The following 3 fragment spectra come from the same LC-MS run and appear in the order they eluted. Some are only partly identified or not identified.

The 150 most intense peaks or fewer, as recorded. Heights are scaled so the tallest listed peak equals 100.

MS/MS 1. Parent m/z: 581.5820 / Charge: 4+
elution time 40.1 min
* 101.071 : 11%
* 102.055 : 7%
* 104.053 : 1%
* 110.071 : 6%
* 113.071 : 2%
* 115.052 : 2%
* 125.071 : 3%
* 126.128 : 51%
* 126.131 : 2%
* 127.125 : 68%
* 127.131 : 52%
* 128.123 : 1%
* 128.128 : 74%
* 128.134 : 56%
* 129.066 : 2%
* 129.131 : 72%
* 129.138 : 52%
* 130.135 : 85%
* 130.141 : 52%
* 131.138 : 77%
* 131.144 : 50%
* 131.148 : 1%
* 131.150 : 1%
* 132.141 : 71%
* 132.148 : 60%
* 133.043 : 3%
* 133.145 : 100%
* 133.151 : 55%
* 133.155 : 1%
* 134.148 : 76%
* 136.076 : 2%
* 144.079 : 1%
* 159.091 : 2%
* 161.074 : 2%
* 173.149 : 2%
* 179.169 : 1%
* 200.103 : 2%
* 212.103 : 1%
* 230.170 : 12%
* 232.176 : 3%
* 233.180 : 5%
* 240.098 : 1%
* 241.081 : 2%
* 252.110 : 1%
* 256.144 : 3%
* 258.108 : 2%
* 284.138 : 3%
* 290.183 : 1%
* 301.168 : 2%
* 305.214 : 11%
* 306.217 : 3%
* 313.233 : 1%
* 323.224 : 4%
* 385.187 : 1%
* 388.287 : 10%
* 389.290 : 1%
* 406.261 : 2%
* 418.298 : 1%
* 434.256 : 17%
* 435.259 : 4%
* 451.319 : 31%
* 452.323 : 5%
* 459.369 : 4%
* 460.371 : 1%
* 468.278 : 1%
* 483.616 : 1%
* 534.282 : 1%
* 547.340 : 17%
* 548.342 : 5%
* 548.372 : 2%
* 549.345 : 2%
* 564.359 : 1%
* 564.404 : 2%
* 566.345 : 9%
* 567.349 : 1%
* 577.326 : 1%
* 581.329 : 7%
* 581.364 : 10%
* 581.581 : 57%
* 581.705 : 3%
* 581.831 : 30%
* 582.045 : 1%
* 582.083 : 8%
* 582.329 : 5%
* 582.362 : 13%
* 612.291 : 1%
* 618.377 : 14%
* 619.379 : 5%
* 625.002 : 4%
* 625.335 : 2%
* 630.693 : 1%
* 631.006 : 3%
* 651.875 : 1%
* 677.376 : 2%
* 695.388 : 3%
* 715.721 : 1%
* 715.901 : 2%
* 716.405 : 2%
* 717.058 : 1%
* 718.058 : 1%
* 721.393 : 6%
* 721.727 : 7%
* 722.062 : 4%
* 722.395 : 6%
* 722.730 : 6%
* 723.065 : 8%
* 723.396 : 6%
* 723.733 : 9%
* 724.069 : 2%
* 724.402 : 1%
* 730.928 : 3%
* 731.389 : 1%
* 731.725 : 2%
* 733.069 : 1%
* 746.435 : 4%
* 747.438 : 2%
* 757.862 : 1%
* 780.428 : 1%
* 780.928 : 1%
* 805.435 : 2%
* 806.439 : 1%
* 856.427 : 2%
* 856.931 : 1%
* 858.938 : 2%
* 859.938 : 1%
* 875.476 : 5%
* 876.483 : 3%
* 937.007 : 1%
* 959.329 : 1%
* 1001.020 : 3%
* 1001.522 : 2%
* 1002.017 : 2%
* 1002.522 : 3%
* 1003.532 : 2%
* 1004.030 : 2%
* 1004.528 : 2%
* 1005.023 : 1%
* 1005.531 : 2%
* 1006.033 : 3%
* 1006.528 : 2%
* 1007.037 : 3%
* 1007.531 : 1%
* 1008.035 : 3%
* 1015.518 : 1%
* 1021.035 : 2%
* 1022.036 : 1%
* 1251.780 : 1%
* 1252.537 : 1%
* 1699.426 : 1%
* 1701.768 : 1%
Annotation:
451.319: y1 +K[TMTpro]
566.345: y2 +D
695.388: y3 +E
434.256: b1 +[TMTpro]-E
547.340: b2 +L
618.377: b3 +A
746.435: b4 +Q
875.476: b5 +E
677.376: y3-H2O
805.435: y4-H2O
651.875: y8-NH3^2
715.901: y9-NH3^2
780.428: y10-NH3^2
406.261: a1
581.329: parent^4
101.071: imm. Q
102.055: imm. E
305.214: cleaved tag
126.128: reporter ion
126.131: reporter ion
127.125: reporter ion
127.131: reporter ion
128.123: reporter ion
128.128: reporter ion
128.134: reporter ion
129.131: reporter ion
129.138: reporter ion
130.135: reporter ion
130.141: reporter ion
131.138: reporter ion
131.144: reporter ion
131.148: reporter ion
131.150: reporter ion
132.141: reporter ion
132.148: reporter ion
133.145: reporter ion
133.151: reporter ion
133.155: reporter ion
134.148: reporter ion
306.217: cleaved tag 13C
435.259: b1 13C
452.323: y1 13C
548.342: b2 13C
549.345: b2 13C2
567.349: y2 13C
581.581: parent^4 13C
581.831: parent^4 13C2
582.083: parent^4 13C3
619.379: b3 13C
716.405: y9-NH3^2 13C
747.438: b4 13C
780.928: y10-NH3^2 13C
806.439: y4-H2O 13C
876.483: b5 13C
Proposed sequence: [TMTpro]-ELAQEQARRLQEDK[TMTpro] via the M+1 peak
Posterior probability: 99%
Modified residues: a TMTpro tag on the N-terminus and a TMTpro tag on K14 | Molecular formula: C86[13C]14H170N26[15N]4O32 | Calculated monoisotopic mass: 2321.2949 Da | Species: Homo sapiens | Observed mass: 2322.299 Da (M+1 peak) | Order taken from the database: Q6-Q11

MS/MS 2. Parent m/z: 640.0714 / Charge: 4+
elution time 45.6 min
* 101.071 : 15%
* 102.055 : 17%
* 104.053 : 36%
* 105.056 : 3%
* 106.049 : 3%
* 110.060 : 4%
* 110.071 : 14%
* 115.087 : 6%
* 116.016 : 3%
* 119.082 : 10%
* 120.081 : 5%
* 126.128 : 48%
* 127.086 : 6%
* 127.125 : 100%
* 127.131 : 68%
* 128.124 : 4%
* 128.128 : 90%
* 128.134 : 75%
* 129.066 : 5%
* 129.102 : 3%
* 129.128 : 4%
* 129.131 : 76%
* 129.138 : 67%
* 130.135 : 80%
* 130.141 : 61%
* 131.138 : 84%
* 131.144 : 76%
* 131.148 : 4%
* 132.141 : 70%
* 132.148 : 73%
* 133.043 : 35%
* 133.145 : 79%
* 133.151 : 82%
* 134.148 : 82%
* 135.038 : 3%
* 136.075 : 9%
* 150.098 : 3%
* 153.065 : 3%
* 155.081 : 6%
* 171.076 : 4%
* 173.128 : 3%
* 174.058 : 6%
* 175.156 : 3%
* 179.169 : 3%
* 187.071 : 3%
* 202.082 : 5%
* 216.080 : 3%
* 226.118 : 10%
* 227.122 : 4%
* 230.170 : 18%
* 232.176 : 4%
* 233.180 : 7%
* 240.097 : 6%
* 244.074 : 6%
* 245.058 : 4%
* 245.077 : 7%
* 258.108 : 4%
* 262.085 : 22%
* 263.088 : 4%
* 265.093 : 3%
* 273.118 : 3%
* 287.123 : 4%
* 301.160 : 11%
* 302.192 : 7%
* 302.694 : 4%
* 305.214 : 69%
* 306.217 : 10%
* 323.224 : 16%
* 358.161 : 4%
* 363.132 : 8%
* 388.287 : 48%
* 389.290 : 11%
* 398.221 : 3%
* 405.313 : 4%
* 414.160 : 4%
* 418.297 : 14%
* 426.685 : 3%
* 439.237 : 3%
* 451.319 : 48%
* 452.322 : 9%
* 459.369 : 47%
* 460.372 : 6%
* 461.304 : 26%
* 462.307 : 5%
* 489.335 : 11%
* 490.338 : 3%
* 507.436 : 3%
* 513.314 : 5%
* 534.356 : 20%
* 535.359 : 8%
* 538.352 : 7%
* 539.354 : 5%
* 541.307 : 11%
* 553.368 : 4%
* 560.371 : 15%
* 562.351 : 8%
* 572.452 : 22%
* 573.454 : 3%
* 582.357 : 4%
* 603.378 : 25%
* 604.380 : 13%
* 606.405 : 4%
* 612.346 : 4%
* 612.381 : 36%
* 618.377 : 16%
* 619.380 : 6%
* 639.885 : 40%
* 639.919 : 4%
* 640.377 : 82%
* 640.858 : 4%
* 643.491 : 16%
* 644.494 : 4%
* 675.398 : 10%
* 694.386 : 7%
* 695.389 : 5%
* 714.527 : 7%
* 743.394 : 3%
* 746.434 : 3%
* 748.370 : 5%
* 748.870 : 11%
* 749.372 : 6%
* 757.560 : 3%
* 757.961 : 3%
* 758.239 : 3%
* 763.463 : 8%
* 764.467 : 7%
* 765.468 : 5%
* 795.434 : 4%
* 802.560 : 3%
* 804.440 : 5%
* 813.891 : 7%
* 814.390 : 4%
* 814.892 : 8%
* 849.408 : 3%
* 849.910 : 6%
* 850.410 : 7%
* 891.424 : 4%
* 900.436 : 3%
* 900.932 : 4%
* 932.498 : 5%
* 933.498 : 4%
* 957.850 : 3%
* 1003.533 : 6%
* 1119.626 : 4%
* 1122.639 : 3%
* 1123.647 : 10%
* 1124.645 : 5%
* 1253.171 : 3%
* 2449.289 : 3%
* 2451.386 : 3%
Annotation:
451.319: y1 +K[TMTpro]
418.297: b1 +[TMTpro]-L
489.335: b2 +A
618.377: b3 +E
746.434: b4 +Q
748.370: b10^2
813.891: b11^2 +M
849.408: b12^2 +A
534.356: y2-CH4SO
694.386: y3-CH4SO
795.434: y4-CH4SO
891.424: b13-NH3^2
101.071: imm. Q
102.055: imm. E
104.053: imm. M
133.043: imm. C(cam)
136.075: imm. Y
305.214: cleaved tag
126.128: reporter ion
127.125: reporter ion
127.131: reporter ion
128.124: reporter ion
128.128: reporter ion
128.134: reporter ion
129.128: reporter ion
129.131: reporter ion
129.138: reporter ion
130.135: reporter ion
130.141: reporter ion
131.138: reporter ion
131.144: reporter ion
131.148: reporter ion
132.141: reporter ion
132.148: reporter ion
133.145: reporter ion
133.151: reporter ion
134.148: reporter ion
105.056: imm. M 13C
306.217: cleaved tag 13C
452.322: y1 13C
490.338: b2 13C
535.359: y2-CH4SO 13C
619.380: b3 13C
695.389: y3-CH4SO 13C
748.870: b10^2 13C
749.372: b10^2 13C2
814.390: b11^2 13C
814.892: b11^2 13C2
849.910: b12^2 13C
850.410: b12^2 13C2
Proposed sequence: [TMTpro]-LAEQAERYDDMATC[Carbamidomethyl]M[Oxidation]K[TMTpro] via the M+1 peak
Posterior probability: 55%
Lower-ranked matches: [TMTpro]-LAEQAERYDDM[Oxidation]ATC[Carbamidomethyl]MK[TMTpro] via the M+1 peak (prob. 5%); another sequence or form (prob. 40%)
Observed mass: 2556.256 Da (M+1 peak)

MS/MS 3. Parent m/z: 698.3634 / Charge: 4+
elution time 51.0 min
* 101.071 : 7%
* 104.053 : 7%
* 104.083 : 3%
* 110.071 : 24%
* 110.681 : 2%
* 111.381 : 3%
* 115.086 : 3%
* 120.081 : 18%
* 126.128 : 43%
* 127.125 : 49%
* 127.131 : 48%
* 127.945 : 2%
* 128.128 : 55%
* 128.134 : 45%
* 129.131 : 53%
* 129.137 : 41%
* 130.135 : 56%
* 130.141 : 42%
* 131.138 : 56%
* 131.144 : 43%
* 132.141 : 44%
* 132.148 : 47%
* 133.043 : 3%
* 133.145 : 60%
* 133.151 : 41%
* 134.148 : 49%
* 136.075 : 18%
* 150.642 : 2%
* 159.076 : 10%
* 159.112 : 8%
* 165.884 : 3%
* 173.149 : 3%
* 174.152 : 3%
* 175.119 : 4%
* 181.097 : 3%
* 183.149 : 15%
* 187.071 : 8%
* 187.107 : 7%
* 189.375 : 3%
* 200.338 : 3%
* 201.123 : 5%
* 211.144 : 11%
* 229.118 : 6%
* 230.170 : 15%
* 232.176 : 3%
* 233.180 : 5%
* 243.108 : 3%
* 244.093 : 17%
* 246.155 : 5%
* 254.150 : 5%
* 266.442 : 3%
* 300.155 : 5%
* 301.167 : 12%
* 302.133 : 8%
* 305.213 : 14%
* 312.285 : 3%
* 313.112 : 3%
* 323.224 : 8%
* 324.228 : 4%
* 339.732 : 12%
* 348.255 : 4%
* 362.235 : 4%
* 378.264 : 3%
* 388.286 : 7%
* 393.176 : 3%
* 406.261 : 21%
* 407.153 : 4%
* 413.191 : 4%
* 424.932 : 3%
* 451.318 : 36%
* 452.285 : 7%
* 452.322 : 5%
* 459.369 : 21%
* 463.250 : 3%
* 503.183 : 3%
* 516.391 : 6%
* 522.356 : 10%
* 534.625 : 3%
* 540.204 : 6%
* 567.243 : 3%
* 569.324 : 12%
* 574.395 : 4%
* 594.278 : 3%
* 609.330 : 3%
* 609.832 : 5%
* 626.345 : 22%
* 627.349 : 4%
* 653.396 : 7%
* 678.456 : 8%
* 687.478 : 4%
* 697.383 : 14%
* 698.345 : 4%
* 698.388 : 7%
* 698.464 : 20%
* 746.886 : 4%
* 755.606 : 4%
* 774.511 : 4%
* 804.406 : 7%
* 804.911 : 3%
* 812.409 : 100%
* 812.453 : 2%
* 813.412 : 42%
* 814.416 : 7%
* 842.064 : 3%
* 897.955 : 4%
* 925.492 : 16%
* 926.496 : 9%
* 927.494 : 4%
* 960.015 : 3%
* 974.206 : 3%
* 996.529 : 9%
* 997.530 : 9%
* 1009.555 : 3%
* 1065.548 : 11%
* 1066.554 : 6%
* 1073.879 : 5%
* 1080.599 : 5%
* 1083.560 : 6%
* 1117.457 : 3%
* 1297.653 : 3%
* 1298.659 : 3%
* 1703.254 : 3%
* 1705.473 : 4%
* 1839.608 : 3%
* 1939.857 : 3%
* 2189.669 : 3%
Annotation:
451.318: y1 +K[TMTpro]
678.456: y3 +AR
339.732: y3^2
1009.555: y6 +SED
1080.599: y7 +A
609.330: y8^2 +H
746.886: y10^2 +FQ
804.406: y11^2 +D
406.261: b1 +[TMTpro]-T
569.324: b2 +Y
626.345: b3 +G
812.409: b5 +AD
925.492: b6 +L
996.529: b7 +A
1083.560: b8 +S
1297.653: b10 +VD
1065.548: b8-H2O
378.264: a1
159.076: int(AS)
159.112: int(SV-CO)
187.071: int(AD)
187.107: int(SV)
201.123: int(DL-CO)
229.118: int(DL)
244.093: int(GAD)
300.155: int(ADL)
302.133: int(SVD)
407.153: int(YGAD)
413.191: int(FQH)
101.071: imm. Q
110.071: imm. H
120.081: imm. F
136.075: imm. Y
305.213: cleaved tag
126.128: reporter ion
127.125: reporter ion
127.131: reporter ion
128.128: reporter ion
128.134: reporter ion
129.131: reporter ion
129.137: reporter ion
130.135: reporter ion
130.141: reporter ion
131.138: reporter ion
131.144: reporter ion
132.141: reporter ion
132.148: reporter ion
133.145: reporter ion
133.151: reporter ion
134.148: reporter ion
452.322: y1 13C
609.832: y8^2 13C
627.349: b3 13C
804.911: y11^2 13C
813.412: b5 13C
814.416: b5 13C2
926.496: b6 13C
927.494: b6 13C2
997.530: b7 13C
1066.554: b8-H2O 13C
1298.659: b10 13C
Proposed sequence: [TMTpro]-TYGADLASVDFQHASEDARK[TMTpro] via the M+1 peak
Posterior probability: 99%
Modified residues: a TMTpro tag on the N-terminus and a TMTpro tag on K20 | Molecular formula: C109[13C]14H191N29[15N]4O40 | Calculated monoisotopic mass: 2788.4277 Da | Species: Homo sapiens | Observed mass: 2789.424 Da (M+1 peak) | Order taken from the database: A4-D5, F11-Q12, S15-D17, A18-R19

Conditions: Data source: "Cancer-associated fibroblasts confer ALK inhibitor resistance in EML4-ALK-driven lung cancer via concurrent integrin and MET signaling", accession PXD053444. The biological source of the sample is Homo sapiens. The study asks how cancer-associated fibroblasts make EML4-ALK-driven non-small cell lung cancer cells resistant to ALK kinase inhibitors. Cell-type-specific labelling with amino acid precursors (CTAP) was combined with TMTpro 16-plex expression proteomics to compare cancer cells in monoculture and in coculture with fibroblasts, treated with vehicle (DMSO) or an ALK inhibitor, with 4 replicates each. All runs here are high-pH fractions of one multiplexed pool. Conditions of this sample: run type: fraction series; extract: whole proteome (no phospho-enrichment); tmt channels: vehicle (DMSO) or ALK inhibitor (AL1), monoculture or coculture with fibroblasts, 4 replicates each; fraction: 11. Digestion of the proteins employed trypsin. Mass spectrometer Q Exactive, fragmentation HCD.